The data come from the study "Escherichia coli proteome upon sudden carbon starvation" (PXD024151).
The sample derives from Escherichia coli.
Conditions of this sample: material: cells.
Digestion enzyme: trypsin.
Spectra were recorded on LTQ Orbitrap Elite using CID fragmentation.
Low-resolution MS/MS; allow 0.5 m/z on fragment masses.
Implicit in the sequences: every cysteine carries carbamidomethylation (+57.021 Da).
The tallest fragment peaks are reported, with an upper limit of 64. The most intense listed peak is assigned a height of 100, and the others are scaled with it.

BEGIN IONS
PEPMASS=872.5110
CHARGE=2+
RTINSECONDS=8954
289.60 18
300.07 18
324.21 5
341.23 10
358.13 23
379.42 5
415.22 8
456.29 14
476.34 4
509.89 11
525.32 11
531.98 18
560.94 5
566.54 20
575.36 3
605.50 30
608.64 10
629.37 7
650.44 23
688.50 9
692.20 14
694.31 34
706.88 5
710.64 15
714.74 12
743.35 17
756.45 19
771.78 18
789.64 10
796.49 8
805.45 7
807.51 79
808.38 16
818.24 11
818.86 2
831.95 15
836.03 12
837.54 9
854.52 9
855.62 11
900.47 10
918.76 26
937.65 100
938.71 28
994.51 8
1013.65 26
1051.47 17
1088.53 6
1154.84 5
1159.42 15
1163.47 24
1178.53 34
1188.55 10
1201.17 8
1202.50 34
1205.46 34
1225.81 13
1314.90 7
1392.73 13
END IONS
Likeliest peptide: IINPQQIPPEIAALIN
Posterior probability: 0.90
Modifications: none
From protein: UPF0235 protein YggU (yggU, P52060)
Taxon: Escherichia coli
Neutral mass: 1743.007 Da
Stretches of unproven order: I1-N3, P4-Q5, E10-A12, A13-N16
Ion assignments: 937.65 -> y9, 807.51 -> b7, 694.31 -> b6, 1178.53 -> y11, 938.71 -> y9 13C, 566.54 -> b5, 743.35 -> y7, 808.38 -> b7 13C, 1225.81 -> b11-H2O, 789.64 -> b7-H2O, 341.23 -> b3, 1314.90 -> b12, 324.21 -> b3-NH3